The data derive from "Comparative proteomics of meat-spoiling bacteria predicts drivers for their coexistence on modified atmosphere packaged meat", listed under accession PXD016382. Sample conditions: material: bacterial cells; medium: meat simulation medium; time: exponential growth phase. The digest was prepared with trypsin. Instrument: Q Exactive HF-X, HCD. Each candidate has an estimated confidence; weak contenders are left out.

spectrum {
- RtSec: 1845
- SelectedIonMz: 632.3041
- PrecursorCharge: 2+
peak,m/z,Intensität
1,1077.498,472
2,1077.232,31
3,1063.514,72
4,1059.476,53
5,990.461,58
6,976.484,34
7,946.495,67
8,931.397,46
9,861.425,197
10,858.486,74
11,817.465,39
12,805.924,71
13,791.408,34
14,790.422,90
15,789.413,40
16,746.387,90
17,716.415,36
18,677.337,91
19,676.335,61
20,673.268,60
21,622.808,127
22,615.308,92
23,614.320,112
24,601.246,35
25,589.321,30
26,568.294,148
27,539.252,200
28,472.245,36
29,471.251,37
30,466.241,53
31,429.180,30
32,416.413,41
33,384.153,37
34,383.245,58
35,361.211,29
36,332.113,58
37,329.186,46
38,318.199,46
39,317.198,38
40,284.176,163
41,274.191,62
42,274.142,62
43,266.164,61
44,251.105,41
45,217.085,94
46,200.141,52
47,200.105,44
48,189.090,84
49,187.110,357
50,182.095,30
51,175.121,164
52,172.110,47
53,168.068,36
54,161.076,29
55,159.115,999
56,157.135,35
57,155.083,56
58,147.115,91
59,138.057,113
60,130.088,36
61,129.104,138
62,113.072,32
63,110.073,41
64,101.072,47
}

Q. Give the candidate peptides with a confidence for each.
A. SVSEDSEFVHK
Match confidence: almost certain
Alternatives: nothing close

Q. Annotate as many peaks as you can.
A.
110.073	imm(H)
129.104	y1-H2O
130.088	y1-NH3
147.115	y1
159.115	a2
187.110	b2
189.090	internal SE-CO
217.085	internal SE
266.164	y2-H2O
274.142	b3
284.176	y2
332.113	internal SED
383.245	y3
539.252	y9++
746.387	y6
861.425	y7
990.461	y8
1059.476	y9-H2O
1077.498	y9